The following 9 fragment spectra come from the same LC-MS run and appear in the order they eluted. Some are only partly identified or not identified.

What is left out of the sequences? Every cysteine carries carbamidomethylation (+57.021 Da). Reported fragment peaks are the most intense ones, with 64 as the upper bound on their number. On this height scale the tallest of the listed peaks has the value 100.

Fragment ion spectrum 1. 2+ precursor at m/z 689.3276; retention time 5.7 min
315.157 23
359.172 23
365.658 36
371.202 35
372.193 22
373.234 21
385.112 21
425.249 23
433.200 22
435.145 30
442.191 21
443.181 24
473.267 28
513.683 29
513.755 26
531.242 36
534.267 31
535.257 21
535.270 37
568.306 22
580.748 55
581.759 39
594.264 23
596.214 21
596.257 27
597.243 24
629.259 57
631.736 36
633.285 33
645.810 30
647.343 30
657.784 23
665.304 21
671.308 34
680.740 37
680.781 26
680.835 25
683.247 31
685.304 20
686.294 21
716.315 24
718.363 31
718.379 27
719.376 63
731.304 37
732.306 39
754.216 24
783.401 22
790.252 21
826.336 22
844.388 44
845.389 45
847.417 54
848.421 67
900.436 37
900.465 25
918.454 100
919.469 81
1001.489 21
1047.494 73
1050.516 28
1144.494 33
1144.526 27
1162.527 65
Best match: SKDEAEALYHSK
Reliability: very high
Theoretical neutral mass: 1376.6572 Da; Precursor mass error: -12.0 ppm; Bonds covered: 10 of 11
Annotation:
371.20: y3
442.19: b4-H2O
443.18: b4-NH3
531.24: b5
534.27: y4
581.76: y10^2
645.81: y11^2
647.34: y5
718.38: y6
731.30: b7
844.39: b8
845.39: b8 13C
847.42: y7
900.47: y8-H2O
918.45: y8
1047.49: y9
1144.53: b10
1162.53: y10

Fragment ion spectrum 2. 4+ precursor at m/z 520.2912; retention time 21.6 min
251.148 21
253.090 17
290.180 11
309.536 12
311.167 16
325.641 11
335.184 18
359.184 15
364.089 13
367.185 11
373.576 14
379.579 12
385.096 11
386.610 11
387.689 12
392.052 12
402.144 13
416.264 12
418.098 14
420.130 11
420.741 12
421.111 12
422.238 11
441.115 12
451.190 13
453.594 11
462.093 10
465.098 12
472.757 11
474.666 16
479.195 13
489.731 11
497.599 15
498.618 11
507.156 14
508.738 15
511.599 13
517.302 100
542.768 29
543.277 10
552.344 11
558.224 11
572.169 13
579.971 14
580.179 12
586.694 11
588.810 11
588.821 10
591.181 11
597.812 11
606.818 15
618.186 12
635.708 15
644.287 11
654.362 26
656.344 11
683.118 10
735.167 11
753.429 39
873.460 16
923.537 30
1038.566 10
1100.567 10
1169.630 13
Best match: KPVNLHTIHDGIVHTIQR
Reliability: high
Theoretical neutral mass: 2077.1545 Da; Precursor mass error: -9.0 ppm; Bonds covered: 8 of 17
Annotation:
311.17: internal-PVN
416.26: y3
422.24: b4-NH3
517.30: y4
552.34: b5
597.81: b11-H2O^2
606.82: b11^2
654.36: y5
753.43: y6
923.54: y8
1038.57: y9

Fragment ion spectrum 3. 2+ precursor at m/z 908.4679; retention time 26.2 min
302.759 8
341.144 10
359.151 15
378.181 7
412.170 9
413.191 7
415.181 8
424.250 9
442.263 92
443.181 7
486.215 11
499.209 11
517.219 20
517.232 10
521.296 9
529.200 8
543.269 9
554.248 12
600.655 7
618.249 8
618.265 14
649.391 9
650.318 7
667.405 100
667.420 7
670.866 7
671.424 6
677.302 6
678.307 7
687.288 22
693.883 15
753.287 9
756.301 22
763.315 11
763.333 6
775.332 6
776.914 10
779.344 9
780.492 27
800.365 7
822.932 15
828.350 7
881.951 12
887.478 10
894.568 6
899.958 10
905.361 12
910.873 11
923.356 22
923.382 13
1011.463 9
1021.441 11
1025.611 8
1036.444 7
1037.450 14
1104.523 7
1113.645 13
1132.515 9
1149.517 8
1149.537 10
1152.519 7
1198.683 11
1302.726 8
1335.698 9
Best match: TAGEASTSSMLIPKPPTK
Reliability: high
Theoretical neutral mass: 1814.9448 Da; Precursor mass error: -13.0 ppm; Bonds covered: 8 of 17
Annotation:
341.14: b4-H2O
359.15: b4
424.25: y4-H2O
442.26: y4
499.21: b6-H2O
517.22: b6
618.27: b7
649.39: y6-H2O
667.42: y6
687.29: b8-H2O
693.88: y13^2
780.49: y7
899.96: p-NH3^2
905.36: b10-H2O
923.38: b10
1036.44: b11
1149.54: b12
1198.68: y11

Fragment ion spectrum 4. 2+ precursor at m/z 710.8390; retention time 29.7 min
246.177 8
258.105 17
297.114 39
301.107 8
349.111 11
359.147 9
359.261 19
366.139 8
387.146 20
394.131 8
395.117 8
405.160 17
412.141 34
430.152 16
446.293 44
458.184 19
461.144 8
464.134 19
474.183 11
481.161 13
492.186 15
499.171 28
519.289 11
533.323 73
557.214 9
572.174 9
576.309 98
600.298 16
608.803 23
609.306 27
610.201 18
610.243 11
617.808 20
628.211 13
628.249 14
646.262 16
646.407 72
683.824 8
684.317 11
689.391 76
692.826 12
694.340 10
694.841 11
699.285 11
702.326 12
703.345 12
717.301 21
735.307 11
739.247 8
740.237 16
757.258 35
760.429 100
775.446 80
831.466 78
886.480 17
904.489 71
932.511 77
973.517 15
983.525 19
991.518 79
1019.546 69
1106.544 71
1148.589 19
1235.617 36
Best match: EGQDSEELSSLVK
Reliability: very high
Theoretical neutral mass: 1419.6729 Da; Precursor mass error: -6.7 ppm; Bonds covered: 10 of 12
Annotation:
246.18: y2
297.11: b3-H2O
359.26: y3
412.14: b4-H2O
430.15: b4
446.29: y4
461.14: internal-DSEE
499.17: b5-H2O
533.32: y5
608.80: y11-H2O^2
609.31: y11-H2O^2 13C
617.81: y11^2
628.21: b6-H2O
646.41: y6
702.33: p-NH3^2
757.26: b7-H2O
775.45: y7
886.48: y8-H2O
904.49: y8
973.52: y9-H2O
991.52: y9
1106.54: y10

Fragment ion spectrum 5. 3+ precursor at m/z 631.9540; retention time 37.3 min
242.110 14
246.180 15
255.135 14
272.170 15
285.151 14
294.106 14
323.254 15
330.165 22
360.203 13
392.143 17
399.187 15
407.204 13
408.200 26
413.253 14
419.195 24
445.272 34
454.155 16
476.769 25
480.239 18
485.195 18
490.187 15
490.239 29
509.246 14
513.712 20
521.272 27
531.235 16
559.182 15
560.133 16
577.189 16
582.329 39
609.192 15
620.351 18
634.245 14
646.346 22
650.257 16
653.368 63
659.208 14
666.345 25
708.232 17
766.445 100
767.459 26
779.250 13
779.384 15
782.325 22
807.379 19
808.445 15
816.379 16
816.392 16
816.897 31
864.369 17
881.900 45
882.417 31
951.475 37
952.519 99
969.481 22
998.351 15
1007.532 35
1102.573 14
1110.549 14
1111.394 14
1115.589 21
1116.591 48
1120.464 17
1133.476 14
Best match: MMGDEGSAYWIAHQAVK
Reliability: very high
Theoretical neutral mass: 1892.8549 Da; Precursor mass error: -7.8 ppm; Bonds covered: 10 of 16
Annotation:
246.18: y2
445.27: y4
476.77: y8^2
582.33: y5
653.37: y6
708.23: b7
766.45: y7
779.25: b8
807.38: y15-H2O^2
816.39: y15^2
881.90: y16^2
952.52: y8
1115.59: y9

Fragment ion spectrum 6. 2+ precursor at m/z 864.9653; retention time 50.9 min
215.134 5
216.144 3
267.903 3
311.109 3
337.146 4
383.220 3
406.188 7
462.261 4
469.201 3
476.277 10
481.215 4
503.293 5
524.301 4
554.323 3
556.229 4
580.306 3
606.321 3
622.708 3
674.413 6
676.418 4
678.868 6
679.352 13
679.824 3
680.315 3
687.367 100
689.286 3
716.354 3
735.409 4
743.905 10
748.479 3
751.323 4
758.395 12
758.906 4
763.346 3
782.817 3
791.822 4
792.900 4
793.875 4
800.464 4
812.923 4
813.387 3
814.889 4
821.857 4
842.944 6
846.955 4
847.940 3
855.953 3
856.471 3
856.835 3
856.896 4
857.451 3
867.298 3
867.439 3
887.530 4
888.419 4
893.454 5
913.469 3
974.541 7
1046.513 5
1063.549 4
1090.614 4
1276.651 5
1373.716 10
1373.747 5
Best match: ELIPTSNSNVVVSLTR
Reliability: high
Theoretical neutral mass: 1727.9418 Da; Precursor mass error: -14.9 ppm; Bonds covered: 7 of 15
Annotation:
476.28: y4
554.32: b5
674.41: y6
678.87: y13-NH3^2
687.37: y13^2
735.41: y14-NH3^2
743.91: y14^2
800.46: y15^2
856.47: p-NH3^2
887.53: y8
1373.75: y13

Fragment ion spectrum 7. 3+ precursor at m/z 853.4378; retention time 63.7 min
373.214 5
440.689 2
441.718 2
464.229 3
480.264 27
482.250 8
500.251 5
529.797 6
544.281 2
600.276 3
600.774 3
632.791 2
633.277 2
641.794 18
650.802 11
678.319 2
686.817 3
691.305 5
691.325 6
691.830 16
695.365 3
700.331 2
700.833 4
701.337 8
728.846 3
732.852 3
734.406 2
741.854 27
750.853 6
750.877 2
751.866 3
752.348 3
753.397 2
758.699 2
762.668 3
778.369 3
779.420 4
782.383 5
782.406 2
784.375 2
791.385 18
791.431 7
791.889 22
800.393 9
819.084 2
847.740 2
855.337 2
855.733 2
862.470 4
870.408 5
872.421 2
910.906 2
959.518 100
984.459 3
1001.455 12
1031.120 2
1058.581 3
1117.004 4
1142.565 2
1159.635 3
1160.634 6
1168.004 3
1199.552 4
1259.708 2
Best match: NTQRPSWMPTTVTVPAGFTLPTR
Reliability: very high
Theoretical neutral mass: 2557.3111 Da; Precursor mass error: -7.6 ppm; Bonds covered: 12 of 22
Annotation:
373.21: y3
480.26: y9^2
500.25: b4
529.80: y10^2
600.28: b10^2
600.77: b10^2 13C
641.79: b11-H2O^2
650.80: b11^2
691.33: b12-H2O^2
691.83: b12-NH3^2
700.33: b12^2
734.41: y6
741.85: b13-H2O^2
750.85: b13^2
779.42: y15^2
791.39: b14-H2O^2
791.43: y7
791.89: b14-NH3^2
800.39: b14^2
862.47: y8
870.41: b7
959.52: y9
1001.46: b8
1058.58: y10
1159.64: y11
1199.55: b10

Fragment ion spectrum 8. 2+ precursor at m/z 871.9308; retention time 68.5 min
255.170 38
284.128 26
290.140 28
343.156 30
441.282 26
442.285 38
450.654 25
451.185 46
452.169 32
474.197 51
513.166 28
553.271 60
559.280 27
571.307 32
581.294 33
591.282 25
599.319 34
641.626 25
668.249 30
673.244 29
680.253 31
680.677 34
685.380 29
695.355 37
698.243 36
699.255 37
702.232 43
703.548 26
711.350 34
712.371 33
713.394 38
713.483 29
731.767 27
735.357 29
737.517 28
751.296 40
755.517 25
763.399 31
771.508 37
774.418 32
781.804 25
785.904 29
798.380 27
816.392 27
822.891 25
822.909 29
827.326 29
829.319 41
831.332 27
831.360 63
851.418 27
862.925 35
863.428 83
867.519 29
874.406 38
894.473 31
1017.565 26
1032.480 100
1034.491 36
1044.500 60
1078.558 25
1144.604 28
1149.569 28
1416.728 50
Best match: QAQTGIISLYDCVFK
Reliability: low
Annotation:
553.27: y4
581.29: b6-H2O
599.32: b6
763.40: y13-H2O^2
831.36: y6
862.93: p-H2O^2
863.43: p-NH3^2

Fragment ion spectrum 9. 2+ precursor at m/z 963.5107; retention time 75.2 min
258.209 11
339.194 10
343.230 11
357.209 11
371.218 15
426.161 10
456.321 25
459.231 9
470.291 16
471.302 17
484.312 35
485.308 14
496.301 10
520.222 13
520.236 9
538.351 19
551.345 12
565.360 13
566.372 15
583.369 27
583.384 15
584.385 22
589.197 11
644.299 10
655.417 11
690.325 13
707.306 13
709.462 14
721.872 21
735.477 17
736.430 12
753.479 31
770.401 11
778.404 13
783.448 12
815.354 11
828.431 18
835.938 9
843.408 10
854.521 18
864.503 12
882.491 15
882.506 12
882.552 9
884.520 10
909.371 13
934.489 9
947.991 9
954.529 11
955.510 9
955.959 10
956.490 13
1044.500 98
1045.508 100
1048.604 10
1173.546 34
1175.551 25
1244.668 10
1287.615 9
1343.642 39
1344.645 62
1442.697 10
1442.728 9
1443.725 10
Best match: ASVLLVGLEPGLAWDETR
Reliability: high
Theoretical neutral mass: 1925.0258 Da; Precursor mass error: -9.8 ppm; Bonds covered: 6 of 17
Annotation:
484.31: b5
520.24: y4
565.36: b6-H2O
583.38: b6
721.87: y13^2
735.48: b8-H2O
753.48: b8
778.40: y14^2
864.50: b9-H2O
954.53: p-H2O^2
1044.50: y9
1045.51: y9 13C
1173.55: y10
1343.64: y12
1344.65: y12 13C
1442.73: y13
1443.73: y13 13C

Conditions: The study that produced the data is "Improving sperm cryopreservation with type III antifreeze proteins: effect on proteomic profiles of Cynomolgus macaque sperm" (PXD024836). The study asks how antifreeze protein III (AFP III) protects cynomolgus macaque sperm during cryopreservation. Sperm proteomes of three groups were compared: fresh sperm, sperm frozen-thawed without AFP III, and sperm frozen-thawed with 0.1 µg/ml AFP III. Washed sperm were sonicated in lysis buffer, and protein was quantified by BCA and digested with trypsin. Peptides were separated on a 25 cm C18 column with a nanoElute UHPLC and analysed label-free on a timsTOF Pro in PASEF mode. Sample conditions: organism: Macaca fascicularis; material: sperm. Protease used: trypsin. Data acquired on timsTOF Pro.